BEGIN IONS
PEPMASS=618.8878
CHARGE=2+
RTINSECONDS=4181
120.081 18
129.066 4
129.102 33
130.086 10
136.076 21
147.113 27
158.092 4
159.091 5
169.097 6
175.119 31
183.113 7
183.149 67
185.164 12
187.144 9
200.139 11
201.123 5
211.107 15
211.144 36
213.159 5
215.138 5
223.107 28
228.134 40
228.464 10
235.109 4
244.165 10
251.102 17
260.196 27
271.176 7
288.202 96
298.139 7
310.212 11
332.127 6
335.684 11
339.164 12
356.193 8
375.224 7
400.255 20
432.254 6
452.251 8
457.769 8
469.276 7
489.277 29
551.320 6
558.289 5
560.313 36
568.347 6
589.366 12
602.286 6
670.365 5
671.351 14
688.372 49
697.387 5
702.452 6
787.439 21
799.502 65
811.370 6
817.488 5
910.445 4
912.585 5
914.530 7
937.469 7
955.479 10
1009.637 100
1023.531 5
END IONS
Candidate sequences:
#1 VQPLPISTIIR: 0.99
Modifications: none
Chemical formula: C57H101N15O15
Calculated mass: 1235.7602 Da
Backbone bonds with an ion: 7 of 10
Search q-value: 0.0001
Organism: Homo sapiens
Order not fixed by the main ion series: V1-Q2, S7-I9
Fragment matches: 158.092 y1-17 | 175.119 y1 | 200.139 a2 | 211.107 b2-17 | 228.134 b2 | 271.176 y2-17 | 288.202 y2 | 400.255 y7^2+ | 589.366 y5 | 702.452 y6 | 799.502 y7 | 912.585 y8 | 1009.637 y9

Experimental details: Sampled organism(s): Homo sapiens. Conditions of this sample: strain: HEK-293T; material: nuclear extract; extract: mNeonGreen-Trap immunoprecipitation. Proteolysis: trypsin. MS/MS on Orbitrap Exploris 480, fragmentation by HCD.